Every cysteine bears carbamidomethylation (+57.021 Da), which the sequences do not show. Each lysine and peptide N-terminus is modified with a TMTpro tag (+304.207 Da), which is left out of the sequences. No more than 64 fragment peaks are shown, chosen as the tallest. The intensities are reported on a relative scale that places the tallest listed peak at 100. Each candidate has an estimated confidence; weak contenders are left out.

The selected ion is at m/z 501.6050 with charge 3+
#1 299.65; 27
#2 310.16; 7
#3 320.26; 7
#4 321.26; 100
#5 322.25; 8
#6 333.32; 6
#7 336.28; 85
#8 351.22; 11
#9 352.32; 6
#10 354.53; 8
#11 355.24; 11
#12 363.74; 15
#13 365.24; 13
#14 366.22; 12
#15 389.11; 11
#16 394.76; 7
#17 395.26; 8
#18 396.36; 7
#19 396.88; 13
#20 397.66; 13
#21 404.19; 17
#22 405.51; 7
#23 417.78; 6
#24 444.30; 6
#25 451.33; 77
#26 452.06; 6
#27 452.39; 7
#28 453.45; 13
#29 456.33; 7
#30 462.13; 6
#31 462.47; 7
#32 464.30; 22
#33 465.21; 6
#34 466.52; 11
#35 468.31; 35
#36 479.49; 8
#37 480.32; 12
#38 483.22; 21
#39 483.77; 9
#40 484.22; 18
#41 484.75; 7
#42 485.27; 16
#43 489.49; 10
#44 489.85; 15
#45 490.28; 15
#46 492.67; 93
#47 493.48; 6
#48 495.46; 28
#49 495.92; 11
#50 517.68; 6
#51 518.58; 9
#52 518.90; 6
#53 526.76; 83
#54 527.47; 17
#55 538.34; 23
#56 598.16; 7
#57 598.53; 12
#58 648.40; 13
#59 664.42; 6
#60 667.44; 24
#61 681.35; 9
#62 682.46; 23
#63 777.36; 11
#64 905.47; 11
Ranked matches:
#1 VDEEQM[Oxidation]K (prob. 0.99)
Mods: oxidation on M6 | Molecular formula: C51[13C]14H109N11[15N]4O22S | Bond coverage: 6 of 6 | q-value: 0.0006 | Source protein: X-ray repair cross-complementing protein 5 (XRCC5, P13010) | Location: 326-332 | Taxon: Homo sapiens
Interpreted peaks:
363.74 → y3++
389.11 → b4++
404.19 → b1
444.30 → b5-H2O++
451.33 → y1
453.45 → b5++
492.67 → y5++
495.92 → prec-H2O+++
526.76 → b6++
598.53 → y2
648.40 → b3
777.36 → b4
905.47 → b5

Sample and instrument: Species: Homo sapiens. Conditions of this sample: material: cultured cells; extract: OOPS interface (RNA-bound proteins); mixed conditions: mesothelioma patient-derived cell lines 7T, 8T, 13T and healthy primary control cells. The proteins were cleaved with trypsin. Spectra were acquired by CID fragmentation; the instrument was Orbitrap Fusion Lumos. Fragment m/z values are accurate only to about 0.5.